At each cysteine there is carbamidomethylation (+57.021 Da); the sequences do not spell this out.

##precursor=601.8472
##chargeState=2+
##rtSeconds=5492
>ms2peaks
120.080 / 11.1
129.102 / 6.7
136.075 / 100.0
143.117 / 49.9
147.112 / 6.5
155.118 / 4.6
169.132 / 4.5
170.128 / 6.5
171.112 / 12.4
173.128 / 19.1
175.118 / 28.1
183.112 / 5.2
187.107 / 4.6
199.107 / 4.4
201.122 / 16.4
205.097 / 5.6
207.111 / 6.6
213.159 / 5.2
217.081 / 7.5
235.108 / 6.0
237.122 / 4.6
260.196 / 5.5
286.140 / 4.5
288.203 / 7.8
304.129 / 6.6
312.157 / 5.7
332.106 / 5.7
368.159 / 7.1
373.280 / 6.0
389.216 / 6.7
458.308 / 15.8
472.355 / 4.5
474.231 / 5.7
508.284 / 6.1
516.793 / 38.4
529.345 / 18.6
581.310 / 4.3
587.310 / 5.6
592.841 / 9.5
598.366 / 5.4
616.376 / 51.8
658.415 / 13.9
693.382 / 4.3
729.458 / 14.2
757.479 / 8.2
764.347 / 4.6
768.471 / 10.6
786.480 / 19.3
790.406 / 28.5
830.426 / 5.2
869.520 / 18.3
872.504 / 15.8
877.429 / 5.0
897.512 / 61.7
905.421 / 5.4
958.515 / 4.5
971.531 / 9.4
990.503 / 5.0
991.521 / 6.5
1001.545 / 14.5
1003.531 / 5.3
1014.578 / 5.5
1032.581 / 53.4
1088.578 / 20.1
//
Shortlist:
#1 GIYT[-18.0106]GLSAGLLR | 0.90
Chemical formula: C55H91N15O15 | Theoretical neutral mass: 1201.6819 Da | Precursor error: -1.7 ppm | Explained intensity: 60% | Backbone bonds with an ion: 9 of 11 | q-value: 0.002 | Taxon: Homo sapiens | Measured neutral mass: 1201.680 Da | Residues whose order the peaks leave open: G1-I2, G9-L10
Peak annotations:
175.118  y1
288.203  y2
458.308  y4
529.345  y5
616.376  y6
729.458  y7
786.480  y8
869.520  y9
1032.581  y10
516.793  y10^2+
171.112  b2
474.231  b5
587.310  b6
598.366  y6-H2O
768.471  y8-H2O
1014.578  y10-H2O
508.284  y10-NH3^2+
143.117  a2
592.841  precursor-H2O^2+
173.128  int LS-CO
183.112  int LS-H2O
201.122  int LS
304.129  int YT[-18.0106]G
136.075  Imm-Y

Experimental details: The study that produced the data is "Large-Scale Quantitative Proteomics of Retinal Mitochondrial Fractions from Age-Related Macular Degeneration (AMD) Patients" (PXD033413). This one is from Homo sapiens. Experimental condition: material: retinal pigment epithelium, organelle-enriched fraction; clinical group: early AMD (Minnesota Grading System stage 2). Peptides were produced with trypsin as the protease. Instrument: Orbitrap Fusion Lumos.